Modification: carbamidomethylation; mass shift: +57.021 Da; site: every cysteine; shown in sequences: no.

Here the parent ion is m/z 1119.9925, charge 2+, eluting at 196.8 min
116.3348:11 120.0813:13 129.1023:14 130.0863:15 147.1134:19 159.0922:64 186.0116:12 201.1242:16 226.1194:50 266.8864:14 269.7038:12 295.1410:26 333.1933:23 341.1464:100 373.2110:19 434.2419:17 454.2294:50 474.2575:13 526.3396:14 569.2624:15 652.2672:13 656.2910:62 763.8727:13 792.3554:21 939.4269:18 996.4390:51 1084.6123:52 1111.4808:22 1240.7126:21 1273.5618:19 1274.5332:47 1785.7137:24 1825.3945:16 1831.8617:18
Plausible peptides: {"PGADLSDYFNYGFNEDTWK": "99%"}
Mods: none
Calculated mass: 2237.9542 Da
Precursor mass error: +7.3 ppm
Backbone bonds with an ion: 11 of 18
From protein: Pre-mRNA 3'-end-processing factor FIP1 (FIP1L1, Q6UN15)
Organism: Homo sapiens
Measured neutral mass: 2237.970 Da
Peak annotations: 120.0813 imm F, 129.1023 y1-H2O+, 130.0863 y1-NH3+, 147.1134 y1+, 159.0922 imm W, 201.1242 int LS, 226.1194 b3+, 333.1933 y2+, 341.1464 b4+, 434.2419 y3+, 454.2294 b5+, 656.2910 b7+, 792.3554 y6+, 939.4269 y7+, 996.4390 y8+, 1111.4808 precursor-NH3++, 1273.5618 y10+

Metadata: The sample is from Homo sapiens. Digest: trypsin. Ion dissociation was performed by HCD.